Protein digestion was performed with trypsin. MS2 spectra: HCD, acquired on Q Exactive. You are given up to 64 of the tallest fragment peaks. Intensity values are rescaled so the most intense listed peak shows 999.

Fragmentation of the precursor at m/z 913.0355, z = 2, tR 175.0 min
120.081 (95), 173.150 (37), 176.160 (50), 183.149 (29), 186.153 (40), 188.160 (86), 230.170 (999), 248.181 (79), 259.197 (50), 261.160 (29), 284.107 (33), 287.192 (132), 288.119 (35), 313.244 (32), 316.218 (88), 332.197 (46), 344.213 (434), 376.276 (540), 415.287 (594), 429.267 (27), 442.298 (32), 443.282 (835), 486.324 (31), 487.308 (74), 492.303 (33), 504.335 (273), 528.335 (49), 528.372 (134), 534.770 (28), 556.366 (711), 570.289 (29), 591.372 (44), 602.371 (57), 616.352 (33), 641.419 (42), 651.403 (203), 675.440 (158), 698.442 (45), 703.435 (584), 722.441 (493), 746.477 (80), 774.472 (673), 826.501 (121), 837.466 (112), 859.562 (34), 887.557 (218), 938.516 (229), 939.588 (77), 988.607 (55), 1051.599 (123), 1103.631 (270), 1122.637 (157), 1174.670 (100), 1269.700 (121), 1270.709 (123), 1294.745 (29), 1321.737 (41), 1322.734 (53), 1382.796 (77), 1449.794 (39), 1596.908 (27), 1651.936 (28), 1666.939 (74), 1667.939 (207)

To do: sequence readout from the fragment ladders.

At charge 2+, a precursor m/z of 913.0355 gives a neutral mass of 1824.056 Da.

y ladder, read from the C-terminal end, beginning with water plus a proton (19.018):
y1 376.276: +357.258 = K(+229.16)
y2 504.335: +128.059 = Q
y3 651.403: +147.068 = F
y4 722.441: +71.038 = A
y5 837.466: +115.025 = D
y6 938.516: +101.050 = T
y7 1051.599: +113.083 = L/I
y8 1122.637: +71.038 = A
y9 1269.700: +147.063 = F
y10 1382.796: +113.096 = L/I
The whole peptide (MH+) lies 442.27 above the last y ion, matching a gap that could be G + R, or N + V, after taking off the terminal +229.16

The b ladder begins at 1.007 (a proton) and is read from the N-terminus:
b1 287.192: +286.185 = G with the terminal +229.16
b2 344.213: +57.021 = G
b3 443.282: +99.069 = V
b4 556.366: +113.084 = L/I
b5 703.435: +147.069 = F
b6 774.472: +71.037 = A
b7 887.557: +113.085 = L/I
b8 988.607: +101.050 = T
b9 1103.631: +115.024 = D
b10 1174.670: +71.039 = A
b11 1321.737: +147.067 = F
b12 1449.794: +128.057 = Q
From the last b ion to the whole peptide (MH+ - H2O): 357.26 = K(+229.16)

The spectrum matches (+229.16)-GGVLFAITDAFQK(+229.16), whose calculated mass is 1824.055 Da. The mass differences alone cannot distinguish L from I.

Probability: 99%
Matched peaks: 120.08 (imm F) | 230.17 (intact tag) | 259.20 (a(1)) | 261.16 (internal LF) | 287.19 (b(1)) | 288.12 (internal TDA) | 316.22 (a(2)) | 332.20 (internal LFA) | 344.21 (b(2)) | 376.28 (y(1)) | 415.29 (a(3)) | 443.28 (b(3)) | 486.32 (y(2)-18) | 487.31 (y(2)-17) | 504.34 (y(2)) | 528.37 (a(4)) | 556.37 (b(4)) | 651.40 (y(3)) | 675.44 (a(5)) | 703.44 (b(5)) | 722.44 (y(4)) | 746.48 (a(6)) | 774.47 (b(6)) | 837.47 (y(5)) | 859.56 (a(7)) | 887.56 (b(7)) | 938.52 (y(6)) | 988.61 (b(8)) | 1051.60 (y(7)) | 1103.63 (b(9)) | 1122.64 (y(8)) | 1174.67 (b(10)) | 1269.70 (y(9)) | 1270.71 (y(9) 13C) | 1321.74 (b(11)) | 1322.73 (b(11) 13C) | 1382.80 (y(10)) | 1449.79 (b(12))